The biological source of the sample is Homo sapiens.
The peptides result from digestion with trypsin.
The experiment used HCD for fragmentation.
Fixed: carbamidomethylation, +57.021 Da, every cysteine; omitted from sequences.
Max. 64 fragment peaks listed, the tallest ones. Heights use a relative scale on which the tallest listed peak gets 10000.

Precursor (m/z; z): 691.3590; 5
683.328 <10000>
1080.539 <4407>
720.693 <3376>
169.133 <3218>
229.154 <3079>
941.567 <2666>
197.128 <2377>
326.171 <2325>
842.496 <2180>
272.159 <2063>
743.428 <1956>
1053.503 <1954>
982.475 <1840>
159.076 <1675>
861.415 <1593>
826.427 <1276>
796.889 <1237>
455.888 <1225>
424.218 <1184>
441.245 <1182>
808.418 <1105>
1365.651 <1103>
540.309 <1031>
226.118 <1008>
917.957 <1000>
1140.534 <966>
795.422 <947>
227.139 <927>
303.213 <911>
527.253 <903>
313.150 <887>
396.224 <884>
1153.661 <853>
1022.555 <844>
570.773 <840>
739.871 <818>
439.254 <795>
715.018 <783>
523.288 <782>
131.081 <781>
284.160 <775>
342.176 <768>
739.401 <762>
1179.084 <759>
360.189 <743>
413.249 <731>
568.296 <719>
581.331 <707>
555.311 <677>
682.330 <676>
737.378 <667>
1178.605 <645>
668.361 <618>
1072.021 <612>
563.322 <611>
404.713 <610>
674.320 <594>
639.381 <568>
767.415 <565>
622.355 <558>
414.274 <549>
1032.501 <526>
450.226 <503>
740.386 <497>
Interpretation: SALPVSPSISSAPVPVEIENLPQSPGTDQHDRK, 0.99
Mods: none | Elemental formula: C149H242N42O52 | Calculated mass: 3451.7583 Da | Intensity explained: 63% | Bond coverage: 16 of 32 | Neutral mass: 3451.759 Da | Residues whose order the peaks leave open: S1-A2, P4-S6, P7-S8, I9-A12, P13-V14, P15-V16, P22-Q23, P25-G26, T27-D31, R32-K33
Peak annotations:
303.213 y2
450.226 y7²⁺
1053.503 y9
527.253 y9²⁺
1140.534 y10
570.773 y10²⁺
1365.651 y12
683.328 y12²⁺
455.888 y12³⁺
739.871 y13²⁺
796.889 y14²⁺
861.415 y15²⁺
917.957 y16²⁺
982.475 y17²⁺
1080.539 y19²⁺
720.693 y19³⁺
1178.605 y21²⁺
159.076 b2
272.159 b3
555.311 b6
739.401 b8
674.320 y12-H2O²⁺
1072.021 y19-NH3²⁺
131.081 a2
169.133 internal PV-CO
197.128 internal PV
226.118 internal PQ
284.160 internal PVS
313.150 internal PQS
326.171 internal PVE
439.254 internal PVEI
568.296 internal PVEIE
581.331 internal PVSPSI